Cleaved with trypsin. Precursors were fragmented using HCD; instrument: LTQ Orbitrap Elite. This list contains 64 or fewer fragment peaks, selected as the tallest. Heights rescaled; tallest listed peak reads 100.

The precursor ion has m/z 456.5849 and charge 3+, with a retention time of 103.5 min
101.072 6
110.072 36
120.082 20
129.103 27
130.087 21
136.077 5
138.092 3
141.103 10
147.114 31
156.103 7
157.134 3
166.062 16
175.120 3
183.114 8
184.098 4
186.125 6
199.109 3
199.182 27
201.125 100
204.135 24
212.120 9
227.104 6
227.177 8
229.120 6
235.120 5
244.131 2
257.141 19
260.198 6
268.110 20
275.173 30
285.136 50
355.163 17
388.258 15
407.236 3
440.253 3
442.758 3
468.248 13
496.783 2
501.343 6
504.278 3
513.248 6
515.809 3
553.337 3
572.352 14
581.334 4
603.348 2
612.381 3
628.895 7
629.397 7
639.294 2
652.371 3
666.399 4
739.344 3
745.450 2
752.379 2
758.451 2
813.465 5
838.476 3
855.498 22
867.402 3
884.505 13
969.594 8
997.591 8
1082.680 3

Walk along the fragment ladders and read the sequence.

The precursor ion (m/z 456.5849, charge 3+) has a neutral mass of 1366.733 Da.

y ladder, starting at 19.018 for water plus a proton, read from the C-terminus:
y1 147.114: +128.096 = K
y2 204.135: +57.021 = G
y3 275.173: +71.038 = A
y4 388.258: +113.085 = L/I
y5 501.343: +113.085 = L/I
y6 629.397: +128.054 = Q
y7 758.451: +129.054 = E
y8 855.498: +97.047 = P
Final y -> MH+: 512.24 = an unread stretch

b series, N-terminal end first, starting from the mass of a proton (1.007):
b2 229.120: +228.113 = perhaps D + L/I, or E + V, or M + P (order unknown)
b4 513.248: +284.128 = perhaps F + H (order unknown)
b6 739.344: +226.096 = perhaps E + P (order unknown)
b7 867.402: +128.058 = Q

Putting the steps together: [gap 228.113][gap 284.128]PEQLLAGK. This is not a full sequence. L stands for leucine or isoleucine, which have the same mass.

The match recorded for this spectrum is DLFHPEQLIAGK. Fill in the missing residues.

DL weighs 228.111, for the gap of 228.113.
FH weighs 284.127, for the gap of 284.128.
Total: 1366.725 Da calculated, 1366.733 Da from the precursor.

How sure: 99%
Assignments:
| m/z | ion |
|---|---|
| 147.114 | y1 |
| 204.135 | y2 |
| 275.173 | y3 |
| 138.092 | y3^2 |
| 388.258 | y4 |
| 501.343 | y5 |
| 629.397 | y6 |
| 758.451 | y7 |
| 855.498 | y8 |
| 496.783 | y9^2 |
| 229.120 | b2 |
| 513.248 | b4 |
| 739.344 | b6 |
| 867.402 | b7 |
| 129.103 | y1-H2O |
| 130.087 | y1-NH3 |
| 186.125 | y2-H2O |
| 612.381 | y6-NH3 |
| 838.476 | y8-NH3 |
| 201.125 | a2 |
| 199.109 | PE-CO internal |
| 199.182 | LI-CO internal |
| 227.104 | PE internal |
| 227.177 | LI internal |
| 235.120 | HP internal |
| 257.141 | FH-CO internal |
| 285.136 | FH internal |
| 355.163 | PEQ internal |
| 468.248 | PEQL internal |
| 581.334 | PEQLI internal |
| 652.371 | PEQLIA internal |
| 101.072 | imm. Q |
| 110.072 | imm. H |
| 120.082 | imm. F |